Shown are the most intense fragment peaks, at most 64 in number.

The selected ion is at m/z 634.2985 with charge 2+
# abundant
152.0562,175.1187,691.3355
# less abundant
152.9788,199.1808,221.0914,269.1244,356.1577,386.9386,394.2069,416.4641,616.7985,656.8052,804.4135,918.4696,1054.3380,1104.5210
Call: YGENIC[Carbamidomethyl]AWVR
Estimated confidence: 99%
Competing matches: none found
Mods: carbamidomethylation on C6
Intensity explained: 65%
From protein: Medium-chain acyl-CoA ligase ACSF2, mitochondrial (acs-2, O18693)
Residues: 534-543
Taxon: Caenorhabditis elegans
Observed mass: 1266.582 Da
Stretches of unproven order: C6-V9
Peak identities: 175.12 y1, 691.34 y5, 804.41 y6, 918.47 y7, 1104.52 y9, 221.09 b2

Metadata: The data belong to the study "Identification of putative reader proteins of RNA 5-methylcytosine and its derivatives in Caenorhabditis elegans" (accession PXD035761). The sample under study is from Caenorhabditis elegans. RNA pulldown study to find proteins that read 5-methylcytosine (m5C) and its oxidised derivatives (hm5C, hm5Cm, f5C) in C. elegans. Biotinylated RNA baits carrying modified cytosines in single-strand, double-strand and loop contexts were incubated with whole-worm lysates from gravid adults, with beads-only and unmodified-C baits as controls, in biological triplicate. The digestion used trypsin. Instrument of acquisition: Q Exactive. Peaks come from MaxQuant's processed lists, in which most multiply charged fragments are given as 1+.